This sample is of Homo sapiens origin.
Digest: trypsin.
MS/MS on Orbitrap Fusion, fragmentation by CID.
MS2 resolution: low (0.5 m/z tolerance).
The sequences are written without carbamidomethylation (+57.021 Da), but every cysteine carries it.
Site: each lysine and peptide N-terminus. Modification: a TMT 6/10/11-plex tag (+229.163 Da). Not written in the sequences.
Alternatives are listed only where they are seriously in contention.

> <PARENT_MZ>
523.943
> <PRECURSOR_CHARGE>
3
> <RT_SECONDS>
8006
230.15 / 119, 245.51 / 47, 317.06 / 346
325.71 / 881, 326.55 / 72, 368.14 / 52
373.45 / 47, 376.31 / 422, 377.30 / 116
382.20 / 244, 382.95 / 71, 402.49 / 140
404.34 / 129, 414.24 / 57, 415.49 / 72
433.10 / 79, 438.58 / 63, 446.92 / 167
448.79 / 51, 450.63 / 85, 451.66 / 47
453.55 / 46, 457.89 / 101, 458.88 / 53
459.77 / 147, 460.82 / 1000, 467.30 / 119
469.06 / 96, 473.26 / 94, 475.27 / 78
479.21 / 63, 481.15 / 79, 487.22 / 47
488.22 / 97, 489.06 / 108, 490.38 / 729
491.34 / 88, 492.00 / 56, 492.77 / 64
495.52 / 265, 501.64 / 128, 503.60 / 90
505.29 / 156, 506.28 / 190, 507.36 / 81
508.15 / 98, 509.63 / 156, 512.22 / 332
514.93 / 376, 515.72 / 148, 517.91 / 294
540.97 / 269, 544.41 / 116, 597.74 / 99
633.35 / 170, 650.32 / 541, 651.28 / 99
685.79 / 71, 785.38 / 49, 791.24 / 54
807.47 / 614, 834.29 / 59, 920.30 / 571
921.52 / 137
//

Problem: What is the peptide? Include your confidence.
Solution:
  FEDWLCNK (prob. 99%)

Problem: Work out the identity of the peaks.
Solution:
| m/z | ion |
|---|---|
| 376.31 | y1 |
| 490.38 | y2 |
| 650.32 | y3 |
| 325.71 | y3 2+ |
| 382.20 | y4 2+ |
| 475.27 | y5 2+ |
| 506.28 | b2 |
| 807.47 | b4 |
| 404.34 | b4 2+ |
| 460.82 | b5 2+ |
| 540.97 | b6 2+ |
| 473.26 | y2-NH3 |
| 633.35 | y3-NH3 |
| 488.22 | b2-H2O |
| 597.74 | b7 2+ or y7 2+ |
| 517.91 | parent-H2O 3+ |
| 491.34 | y2 isotope |
| 507.36 | b2 isotope |
| 651.28 | y3 isotope |

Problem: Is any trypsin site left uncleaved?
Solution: No missed sites.

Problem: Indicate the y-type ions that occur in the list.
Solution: y1, y2, y3, y4 and y5.

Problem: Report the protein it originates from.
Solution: RNA-binding protein 5 (RBM5, P52756), residues 182 to 189.